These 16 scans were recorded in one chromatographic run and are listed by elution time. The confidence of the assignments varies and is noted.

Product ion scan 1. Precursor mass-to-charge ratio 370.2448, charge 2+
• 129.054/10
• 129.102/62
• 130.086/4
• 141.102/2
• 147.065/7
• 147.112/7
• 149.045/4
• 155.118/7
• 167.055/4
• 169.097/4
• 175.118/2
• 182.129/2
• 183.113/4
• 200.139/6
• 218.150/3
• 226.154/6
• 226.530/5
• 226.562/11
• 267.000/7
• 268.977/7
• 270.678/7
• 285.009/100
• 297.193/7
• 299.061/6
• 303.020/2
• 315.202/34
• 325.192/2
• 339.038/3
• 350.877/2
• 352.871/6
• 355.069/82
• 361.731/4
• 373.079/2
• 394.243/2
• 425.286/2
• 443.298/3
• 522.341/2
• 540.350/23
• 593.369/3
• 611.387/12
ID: KAPKPAK [secure]
Molecular formula: C34H62N10O8
Calculated mass: 738.4752 Da
Intensity explained: 40%
Fragment annotation: 129.102 y(1)-H2O | 315.202 y(3) | 540.350 y(5) | 611.387 y(6) | 147.112 y(1) | 297.193 b(3) | 270.678 y(5)++ | 200.139 b(2) | 183.113 b(2)-NH3 | 361.731 precursor-NH3++ | 130.086 y(1)-NH3 | 443.298 y(4) | 593.369 b(6) | 218.150 y(2) | 425.286 b(4) | 394.243 internal APKP | 182.129 b(2)-H2O | 522.341 b(5)

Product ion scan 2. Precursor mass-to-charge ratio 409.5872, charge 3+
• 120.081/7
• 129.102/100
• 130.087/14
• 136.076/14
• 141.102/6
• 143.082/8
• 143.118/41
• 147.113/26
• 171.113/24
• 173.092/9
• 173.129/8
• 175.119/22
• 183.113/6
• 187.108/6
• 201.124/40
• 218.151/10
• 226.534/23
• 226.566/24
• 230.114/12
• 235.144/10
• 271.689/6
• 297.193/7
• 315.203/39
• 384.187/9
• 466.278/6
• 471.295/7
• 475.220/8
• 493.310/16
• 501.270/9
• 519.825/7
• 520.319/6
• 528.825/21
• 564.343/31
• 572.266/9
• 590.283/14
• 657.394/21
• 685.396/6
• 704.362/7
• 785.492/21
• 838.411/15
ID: VAASIKDVKPAK [secure]
Molecular formula: C55H99N15O16
Calculated mass: 1225.7394 Da
Intensity explained: 69%
Fragment annotation: 129.102 y(1)-H2O | 143.118 a(2) | 201.124 y(2)-NH3 | 315.203 y(3) | 564.343 y(11)++ | 147.113 y(1) | 171.113 b(2) | 528.825 y(10)++ | 657.394 y(6) | 785.492 y(7) | 493.310 y(9)++ | 130.087 y(1)-NH3 | 230.114 internal AAS | 218.151 y(2) | 143.082 internal AA | 297.193 y(3)-H2O | 471.295 internal KDVK | 519.825 y(10)-H2O++ | 685.396 b(7) | 271.689 y(5)++ | 520.319 y(10)-NH3++

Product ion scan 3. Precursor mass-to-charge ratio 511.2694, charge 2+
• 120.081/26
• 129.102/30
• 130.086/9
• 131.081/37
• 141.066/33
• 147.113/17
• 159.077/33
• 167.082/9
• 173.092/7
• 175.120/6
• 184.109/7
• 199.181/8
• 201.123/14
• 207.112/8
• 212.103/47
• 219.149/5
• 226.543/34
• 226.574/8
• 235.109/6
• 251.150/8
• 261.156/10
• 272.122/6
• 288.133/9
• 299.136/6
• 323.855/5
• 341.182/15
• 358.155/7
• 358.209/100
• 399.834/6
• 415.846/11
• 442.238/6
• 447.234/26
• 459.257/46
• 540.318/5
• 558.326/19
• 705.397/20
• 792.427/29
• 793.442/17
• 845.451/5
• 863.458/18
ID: GTASFVTPNK [secure]
Molecular formula: C45H72N12O15
Calculated mass: 1020.5240 Da
Intensity explained: 75%
Fragment annotation: 358.209 y(3) | 212.103 b(3)-H2O | 459.257 y(4) | 131.081 a(2) | 141.066 b(2)-H2O | 159.077 b(2) | 129.102 y(1)-H2O | 792.427 y(7) | 120.081 imm F | 705.397 y(6) | 558.326 y(5) | 863.458 y(8) | 147.113 y(1) | 341.182 y(3)-NH3 | 201.123 internal VT | 261.156 y(2) | 130.086 y(1)-NH3 | 207.112 internal SF-CO | 173.092 internal TA | 299.136 b(4)-H2O | 235.109 internal SF | 845.451 y(8)-H2O | 540.318 y(5)-H2O

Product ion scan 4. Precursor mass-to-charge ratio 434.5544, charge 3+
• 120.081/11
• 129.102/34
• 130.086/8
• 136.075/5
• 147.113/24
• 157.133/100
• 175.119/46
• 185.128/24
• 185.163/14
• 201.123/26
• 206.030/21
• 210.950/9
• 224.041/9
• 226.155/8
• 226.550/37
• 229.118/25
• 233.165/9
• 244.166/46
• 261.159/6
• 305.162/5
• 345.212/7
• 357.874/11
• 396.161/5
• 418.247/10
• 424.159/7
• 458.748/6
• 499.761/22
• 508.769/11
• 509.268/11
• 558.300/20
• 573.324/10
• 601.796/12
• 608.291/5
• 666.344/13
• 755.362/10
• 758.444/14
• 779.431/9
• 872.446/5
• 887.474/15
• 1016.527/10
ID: VGNDHIAFETAK [probable]
Molecular formula: C57H88N16O19
Calculated mass: 1300.6412 Da
Intensity explained: 22%
Fragment annotation: 129.102 a(2) | 201.123 y(2)-NH3 | 147.113 y(1) | 666.344 y(6) | 601.796 y(11)++ | 120.081 imm F | 779.431 y(7) | 130.086 y(1)-NH3 | 424.159 internal GNDH | 458.748 y(8)++

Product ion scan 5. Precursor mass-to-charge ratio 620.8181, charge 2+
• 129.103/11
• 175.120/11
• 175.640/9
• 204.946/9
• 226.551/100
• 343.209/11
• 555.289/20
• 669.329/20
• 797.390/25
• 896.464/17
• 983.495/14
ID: SGISVQNPDAPR [secure]
Molecular formula: C51H85N17O19
Calculated mass: 1239.6208 Da
Intensity explained: 48%
Fragment annotation: 797.390 y(7) | 669.329 y(6) | 555.289 y(5) | 896.464 y(8) | 983.495 y(9) | 175.120 y(1) | 343.209 y(3)

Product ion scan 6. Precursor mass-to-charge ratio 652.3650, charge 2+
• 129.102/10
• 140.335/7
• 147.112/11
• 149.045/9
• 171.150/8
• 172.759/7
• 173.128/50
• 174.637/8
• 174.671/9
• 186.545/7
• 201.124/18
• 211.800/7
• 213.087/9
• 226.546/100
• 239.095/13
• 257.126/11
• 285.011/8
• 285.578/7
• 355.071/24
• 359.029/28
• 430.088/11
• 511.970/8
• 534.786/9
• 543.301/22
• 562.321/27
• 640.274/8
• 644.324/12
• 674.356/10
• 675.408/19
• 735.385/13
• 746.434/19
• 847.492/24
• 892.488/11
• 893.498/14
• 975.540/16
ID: SLQQTAISTNIK [secure]
Molecular formula: C55H98N16O20
Calculated mass: 1302.7143 Da
Intensity explained: 37%
Fragment annotation: 173.128 a(2) | 562.321 y(5) | 847.492 y(8) | 543.301 y(10)-H2O++ | 746.434 y(7) | 675.408 y(6) | 201.124 b(2) | 975.540 y(9) | 147.112 y(1) | 129.102 y(1)-H2O

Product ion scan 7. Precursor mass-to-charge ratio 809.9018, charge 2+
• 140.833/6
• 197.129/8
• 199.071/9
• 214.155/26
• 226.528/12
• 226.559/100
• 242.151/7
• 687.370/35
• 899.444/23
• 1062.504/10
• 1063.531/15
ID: QISEVYPDPATAAEK [probable]
Molecular formula: C71H111N17O26
Calculated mass: 1617.7886 Da
Intensity explained: 40%
Fragment annotation: 687.370 y(7) | 214.155 a(2) | 899.444 y(9) | 1062.504 y(10) | 242.151 b(2)

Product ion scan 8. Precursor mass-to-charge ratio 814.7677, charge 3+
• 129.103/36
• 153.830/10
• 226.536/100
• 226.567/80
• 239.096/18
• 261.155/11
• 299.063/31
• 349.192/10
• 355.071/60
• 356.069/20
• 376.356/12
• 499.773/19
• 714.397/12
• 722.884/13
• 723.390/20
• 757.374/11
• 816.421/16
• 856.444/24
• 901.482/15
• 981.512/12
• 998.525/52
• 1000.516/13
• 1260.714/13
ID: SPSEDKIVPYSKLPAGDVANLNK [uncertain]
Fragment annotation: 998.525 y(10) | 129.103 y(1)-H2O | 856.444 b(8) | 723.390 b(13)++ isotope | 499.773 y(10)++ | 901.482 y(9) | 722.884 b(13)++ | 981.512 y(10)-NH3 | 757.374 b(7) | 261.155 y(2)

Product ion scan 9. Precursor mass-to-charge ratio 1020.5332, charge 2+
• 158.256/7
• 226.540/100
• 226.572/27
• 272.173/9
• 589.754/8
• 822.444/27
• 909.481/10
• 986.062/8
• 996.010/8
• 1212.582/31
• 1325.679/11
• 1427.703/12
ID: ALSTLQTLSTDSPPEQVPR [probable]
Molecular formula: C87H146N24O32
Calculated mass: 2039.0535 Da
Intensity explained: 34%
Fragment annotation: 1212.582 y(11) | 822.444 y(7) | 1325.679 y(12) | 909.481 y(8) | 272.173 y(2)

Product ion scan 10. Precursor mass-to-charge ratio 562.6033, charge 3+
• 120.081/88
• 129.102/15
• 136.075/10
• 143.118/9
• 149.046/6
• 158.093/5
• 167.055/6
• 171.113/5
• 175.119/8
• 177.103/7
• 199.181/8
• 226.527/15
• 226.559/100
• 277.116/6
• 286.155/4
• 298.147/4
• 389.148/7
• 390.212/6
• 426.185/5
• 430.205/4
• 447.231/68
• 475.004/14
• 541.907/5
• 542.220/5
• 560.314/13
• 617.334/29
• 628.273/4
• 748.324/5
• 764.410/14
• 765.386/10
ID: EKDC[Carbamidomethyl]LFEFGLGSAGR [probable]
Molecular formula: C73H112N20O24S
Calculated mass: 1684.7879 Da
Intensity explained: 56%
Fragment annotation: 120.081 imm F | 447.231 y(5) | 617.334 y(7) | 764.410 y(8) | 560.314 y(6) | 143.118 internal GL-CO | 175.119 y(1) | 389.148 internal DC[Carbamidomethyl]L | 277.116 internal FE | 390.212 y(4) | 158.093 y(1)-NH3 | 171.113 internal GL | 430.205 y(5)-NH3 | 628.273 b(5)-H2O | 286.155 y(3)-NH3

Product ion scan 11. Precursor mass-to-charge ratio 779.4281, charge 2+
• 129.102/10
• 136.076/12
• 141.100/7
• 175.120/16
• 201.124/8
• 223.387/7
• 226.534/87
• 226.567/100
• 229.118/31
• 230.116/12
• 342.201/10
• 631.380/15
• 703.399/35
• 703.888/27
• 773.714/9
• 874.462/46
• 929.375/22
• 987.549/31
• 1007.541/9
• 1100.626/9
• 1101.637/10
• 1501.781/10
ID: VETQLIGADTLEIR [probable]
Molecular formula: C67H116N18O24
Calculated mass: 1556.8410 Da
Intensity explained: 32%
Fragment annotation: 874.462 y(8) | 987.549 y(9) | 229.118 b(2) | 175.120 y(1) | 631.380 y(5) | 1101.637 y(10) isotope | 1100.626 y(10) | 201.124 a(2)

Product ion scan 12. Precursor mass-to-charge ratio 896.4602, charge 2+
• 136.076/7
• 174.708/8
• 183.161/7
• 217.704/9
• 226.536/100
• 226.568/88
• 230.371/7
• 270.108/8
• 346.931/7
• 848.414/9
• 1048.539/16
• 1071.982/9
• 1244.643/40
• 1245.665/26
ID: IDATFPVTVDGETVTAR [uncertain]
Fragment annotation: 1244.643 y(12) | 1048.539 y(10) | 848.414 y(8)

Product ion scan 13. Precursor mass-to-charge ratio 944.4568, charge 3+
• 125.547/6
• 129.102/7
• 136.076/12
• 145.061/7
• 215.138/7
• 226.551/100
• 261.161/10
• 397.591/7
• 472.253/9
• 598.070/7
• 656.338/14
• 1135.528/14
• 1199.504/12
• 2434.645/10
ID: SGITTNAIAPALIEETNMM[Oxidation]SNPSPEAR [outside chance] or SGITTNAIAPALIEETNM[Oxidation]MSNPSPEAR [outside chance]
The fragments leave the site open.
Fragment annotation (best match): 656.338 y(6) | 472.253 y(4) | 145.061 b(2)

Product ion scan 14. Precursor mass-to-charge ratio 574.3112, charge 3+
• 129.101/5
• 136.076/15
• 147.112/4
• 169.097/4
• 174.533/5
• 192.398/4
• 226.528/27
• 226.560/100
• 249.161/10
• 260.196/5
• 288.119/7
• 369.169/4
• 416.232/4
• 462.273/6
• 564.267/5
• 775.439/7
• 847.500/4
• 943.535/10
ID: YITDAITPAEALAMLK [probable]
Molecular formula: C78H129N17O24S
Calculated mass: 1719.9117 Da
Intensity explained: 33%
Fragment annotation: 136.076 imm Y | 249.161 a(2) | 943.535 y(9) | 775.439 y(7) | 288.119 internal TDA | 462.273 y(4) | 260.196 y(2) | 564.267 b(5) | 129.101 y(1)-H2O | 147.112 y(1)

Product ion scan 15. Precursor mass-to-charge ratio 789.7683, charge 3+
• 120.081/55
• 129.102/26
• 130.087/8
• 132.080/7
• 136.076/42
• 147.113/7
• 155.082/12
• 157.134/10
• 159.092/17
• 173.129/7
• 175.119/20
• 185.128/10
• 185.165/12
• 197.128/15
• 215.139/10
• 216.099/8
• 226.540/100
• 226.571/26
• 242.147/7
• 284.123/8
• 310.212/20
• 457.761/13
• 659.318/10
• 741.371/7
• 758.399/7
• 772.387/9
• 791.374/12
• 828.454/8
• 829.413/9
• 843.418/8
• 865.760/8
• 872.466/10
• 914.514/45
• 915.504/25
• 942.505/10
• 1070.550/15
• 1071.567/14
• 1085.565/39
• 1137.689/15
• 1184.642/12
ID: LALAGSMAGGIAGLVGNPGEILMVR [probable]
Molecular formula: C103H179N29O30S2
Calculated mass: 2366.2814 Da
Intensity explained: 31%
Fragment annotation: 914.514 y(8) | 1085.565 y(10) | 175.119 y(1) | 1070.550 b(13) | 457.761 y(8)++ | 1184.642 y(11) | 157.134 a(2) | 185.128 b(2) | 942.505 b(11) | 829.413 b(10) | 772.387 b(9) | 216.099 internal AGS | 284.123 internal PGE | 242.147 internal LAG

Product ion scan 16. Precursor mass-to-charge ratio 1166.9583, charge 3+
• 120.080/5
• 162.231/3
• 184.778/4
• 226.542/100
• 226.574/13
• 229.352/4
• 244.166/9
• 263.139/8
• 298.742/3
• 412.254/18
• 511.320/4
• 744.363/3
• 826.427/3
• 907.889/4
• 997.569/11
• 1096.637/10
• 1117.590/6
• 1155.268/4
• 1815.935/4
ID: ELEDKFLELGPDTVIGFVAETVVGATTGVVPAPK [uncertain]
Fragment annotation: 412.254 y(4) | 997.569 y(11) | 1096.637 y(12) | 244.166 y(2) | 1117.590 b(9) | 120.080 imm F | 511.320 y(5) | 744.363 b(13)++

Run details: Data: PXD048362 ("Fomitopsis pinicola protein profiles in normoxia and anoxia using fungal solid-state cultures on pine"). The sample is from Fomitopsis pinicola. Proteins run briefly into SDS-PAGE, excised as a single band, trypsin digested; peptides analysed by LC-MS/MS on an Orbitrap (Q-Exactive HF / Exploris 480). enzyme=trypsin. The instrument used was Orbitrap Exploris 480.